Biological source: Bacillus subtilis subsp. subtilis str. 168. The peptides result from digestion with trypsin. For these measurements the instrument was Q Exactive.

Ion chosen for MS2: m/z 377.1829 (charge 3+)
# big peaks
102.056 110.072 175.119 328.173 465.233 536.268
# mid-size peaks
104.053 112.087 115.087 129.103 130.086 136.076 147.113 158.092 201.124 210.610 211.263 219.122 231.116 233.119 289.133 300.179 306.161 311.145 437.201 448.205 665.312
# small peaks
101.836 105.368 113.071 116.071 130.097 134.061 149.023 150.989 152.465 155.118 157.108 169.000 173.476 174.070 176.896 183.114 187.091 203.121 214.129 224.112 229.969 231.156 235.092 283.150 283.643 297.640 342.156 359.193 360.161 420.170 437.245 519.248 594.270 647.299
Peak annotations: {"y1 +R": 175.119, "y2 +M": 306.161, "y3 +M": 437.201, "y4 +V": 536.268, "y5 +E": 665.312, "b2 +RG": 214.129, "b3 +N": 328.173, "b4 +H": 465.233, "b4 2+": 233.119, "b5 +E": 594.270, "b5 2+": 297.640, "y1-H2O": 157.108, "y1-NH3": 158.092, "y2-NH3": 289.133, "y3-NH3": 420.170, "y5-H2O": 647.299, "b3-NH3": 311.145, "b4-NH3": 448.205, "b4-H2O 2+": 224.112, "a3": 300.179, "internal VM-CO": 203.121, "internal VM": 231.116, "internal EVM": 360.161, "E immonium": 102.056, "M immonium": 104.053, "H immonium": 110.072, "R-NH3 immonium": 112.087}
Potential peptides: {"RGNHEVMMR": 0.99}
Mods: none
Calculated mass: 1128.5281 Da
Matched intensity: 78%
Cleavages seen: 7 of 8
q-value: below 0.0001
Protein's organism: Bacillus subtilis
Precursor neutral mass: 1128.527 Da
Order taken from the database: R1-G2